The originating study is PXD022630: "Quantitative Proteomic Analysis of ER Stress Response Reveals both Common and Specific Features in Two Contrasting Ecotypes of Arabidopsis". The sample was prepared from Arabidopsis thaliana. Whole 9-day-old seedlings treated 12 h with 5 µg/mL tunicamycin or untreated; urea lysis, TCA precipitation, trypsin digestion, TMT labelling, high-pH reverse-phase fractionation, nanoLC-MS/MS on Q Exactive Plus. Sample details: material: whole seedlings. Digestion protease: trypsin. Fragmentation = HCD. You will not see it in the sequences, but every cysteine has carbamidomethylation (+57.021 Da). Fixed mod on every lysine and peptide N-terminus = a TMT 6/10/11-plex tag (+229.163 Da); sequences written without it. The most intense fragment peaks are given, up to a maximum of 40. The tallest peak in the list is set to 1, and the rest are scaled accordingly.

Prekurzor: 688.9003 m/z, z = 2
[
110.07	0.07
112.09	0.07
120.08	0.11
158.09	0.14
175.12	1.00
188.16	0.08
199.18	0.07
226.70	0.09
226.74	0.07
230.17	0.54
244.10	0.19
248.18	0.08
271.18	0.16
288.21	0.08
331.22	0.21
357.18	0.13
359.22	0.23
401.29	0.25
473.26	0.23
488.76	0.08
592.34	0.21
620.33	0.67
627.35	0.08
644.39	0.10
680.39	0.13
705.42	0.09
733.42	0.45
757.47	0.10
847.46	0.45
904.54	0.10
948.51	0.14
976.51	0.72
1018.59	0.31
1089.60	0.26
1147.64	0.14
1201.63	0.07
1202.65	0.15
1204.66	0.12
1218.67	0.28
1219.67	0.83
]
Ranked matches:
1. ENFINELIR | 99%
Modifications: only the fixed ones
Calculated monoisotopic mass: 1375.7663 Da
Mass error: +14.4 ppm
Backbone bonds with an ion: 8 of 8
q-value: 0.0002
Protein: Large ribosomal subunit protein uL30y (RPL7B, P60040)
Protein positions: 231-239
Protein's organism: Arabidopsis thaliana
Order taken from the database: none
Marked peaks: 175.12 = y1; 288.21 = y2; 401.29 = y3; 644.39 = y5; 757.47 = y6; 904.54 = y7; 1018.59 = y8; 359.22 = b1; 473.26 = b2; 620.33 = b3; 733.42 = b4; 847.46 = b5; 976.51 = b6; 1089.60 = b7; 158.09 = y1-NH3; 271.18 = y2-NH3; 627.35 = y5-NH3; 331.22 = a1; 592.34 = a3; 705.42 = a4; 948.51 = a6; 680.39 = prec-NH3^2+; 244.10 = int(NE); 357.18 = int(INE); 112.09 = imm(R-NH3); 120.08 = imm(F); 230.17 = whole tag